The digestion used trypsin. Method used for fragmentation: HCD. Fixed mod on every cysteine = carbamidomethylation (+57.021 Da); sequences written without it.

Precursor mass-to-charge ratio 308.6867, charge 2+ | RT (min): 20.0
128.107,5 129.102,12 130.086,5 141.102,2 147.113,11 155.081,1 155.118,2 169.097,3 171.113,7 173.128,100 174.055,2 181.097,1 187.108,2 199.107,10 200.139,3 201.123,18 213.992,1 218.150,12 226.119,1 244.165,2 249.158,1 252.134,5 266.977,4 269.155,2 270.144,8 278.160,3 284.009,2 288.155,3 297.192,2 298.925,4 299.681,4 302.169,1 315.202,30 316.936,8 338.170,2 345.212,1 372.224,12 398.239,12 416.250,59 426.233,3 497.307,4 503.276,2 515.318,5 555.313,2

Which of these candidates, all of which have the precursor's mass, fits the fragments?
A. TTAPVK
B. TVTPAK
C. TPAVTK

Answer: B
b and y ions that find a matching peak: 2 for A, 7 for B and 4 for C.

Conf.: 0.99
Identified fragments: 147.11 is y1 +K; 218.15 is y2 +A; 315.20 is y3 +P; 416.25 is y4 +T; 515.32 is y5 +V; 201.12 is b2 +TV; 302.17 is b3 +T; 129.10 is y1-H2O; 130.09 is y1-NH3; 200.14 is y2-H2O; 297.19 is y3-H2O; 398.24 is y4-H2O; 497.31 is y5-H2O; 249.16 is y5-H2O++; 173.13 is a2; 299.68 is p-H2O++; 141.10 is internal-PA-CO; 169.10 is internal-PA; 171.11 is internal-TP-CO; 181.10 is internal-TP-H2O; 199.11 is internal-TP; 252.13 is internal-TPA-H2O; 270.14 is internal-TPA